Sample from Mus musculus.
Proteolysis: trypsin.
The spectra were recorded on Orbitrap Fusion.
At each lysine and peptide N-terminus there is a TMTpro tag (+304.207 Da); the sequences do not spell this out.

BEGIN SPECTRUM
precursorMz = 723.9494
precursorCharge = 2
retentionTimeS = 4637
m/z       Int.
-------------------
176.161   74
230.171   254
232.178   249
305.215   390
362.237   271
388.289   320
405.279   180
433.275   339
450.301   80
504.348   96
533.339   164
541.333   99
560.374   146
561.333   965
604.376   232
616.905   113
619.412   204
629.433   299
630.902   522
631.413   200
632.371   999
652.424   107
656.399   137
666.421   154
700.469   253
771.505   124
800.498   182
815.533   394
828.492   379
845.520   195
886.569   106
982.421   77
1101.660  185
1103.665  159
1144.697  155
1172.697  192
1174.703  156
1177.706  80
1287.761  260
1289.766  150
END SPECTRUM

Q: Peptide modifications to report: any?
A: No reportable modification.

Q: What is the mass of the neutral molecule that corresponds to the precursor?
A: Applying (m/z − 1.00728) × 2 yields 1445.884 Da.

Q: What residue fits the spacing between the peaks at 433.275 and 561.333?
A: The interval measures 128.058 and matches glutamine (Q), residue mass 128.059.

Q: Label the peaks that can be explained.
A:
ion	m/z
y3	619.412
y5	815.533
y6	886.569
b1	362.237
b2	433.275
b3	561.333
b4	632.371
b6	828.492
b7(2+)	630.902
b8(2+)	666.421
y4-H2O	700.469
a2	405.279
a3	533.339
a4	604.376
a6	800.498
int. KA	504.348
int. PVK	629.433
intact tag	305.215

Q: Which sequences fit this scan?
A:
* GAQAPVKAP (prob. 99%)

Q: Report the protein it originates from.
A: Large ribosomal subunit protein eL29 (Rpl29, P47915), residues 152 to 160; it is shared, with other genes numbering 1.

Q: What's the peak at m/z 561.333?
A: Peak m/z 561.333 -> b3: the first 3 residues (GAQ), charge 1+.

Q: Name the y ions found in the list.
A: y3, y5 and y6.